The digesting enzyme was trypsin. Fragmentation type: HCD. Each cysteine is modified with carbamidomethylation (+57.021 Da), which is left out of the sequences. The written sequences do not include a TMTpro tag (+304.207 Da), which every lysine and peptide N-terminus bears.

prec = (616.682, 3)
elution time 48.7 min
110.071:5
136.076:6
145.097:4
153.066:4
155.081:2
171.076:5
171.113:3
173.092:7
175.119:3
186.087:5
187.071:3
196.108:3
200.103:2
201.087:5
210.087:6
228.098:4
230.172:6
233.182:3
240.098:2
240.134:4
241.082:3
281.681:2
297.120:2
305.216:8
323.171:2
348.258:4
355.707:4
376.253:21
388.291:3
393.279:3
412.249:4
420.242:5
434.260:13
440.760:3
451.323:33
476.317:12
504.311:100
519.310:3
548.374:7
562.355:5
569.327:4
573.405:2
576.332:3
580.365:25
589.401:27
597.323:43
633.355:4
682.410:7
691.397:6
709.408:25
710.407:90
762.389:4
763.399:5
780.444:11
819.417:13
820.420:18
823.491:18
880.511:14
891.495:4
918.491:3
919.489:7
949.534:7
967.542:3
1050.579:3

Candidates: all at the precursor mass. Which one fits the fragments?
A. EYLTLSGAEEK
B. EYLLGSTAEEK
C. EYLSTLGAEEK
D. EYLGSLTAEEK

B, EYLLGSTAEEK. Matches (b and y ions) = 7 for A, 10 for B, 7 for C and 8 for D.

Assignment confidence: almost certain, 99%
Marked peaks:
* 136.076 = Imm-Y
* 145.097 = internal TA-CO
* 155.081 = internal TA-H2O
* 171.113 = internal LG
* 173.092 = internal TA
* 201.087 = internal AE
* 281.681 = y2-H2O(2+)
* 305.216 = intact tag
* 434.260 = b1
* 451.323 = y1
* 562.355 = y2-H2O
* 569.327 = a2
* 580.365 = y2
* 597.323 = b2
* 682.410 = a3
* 691.397 = y3-H2O
* 709.408 = y3
* 710.407 = b3
* 780.444 = y4
* 823.491 = b4
* 880.511 = b5
* 949.534 = b6-H2O
* 967.542 = b6
* 1050.579 = b7-H2O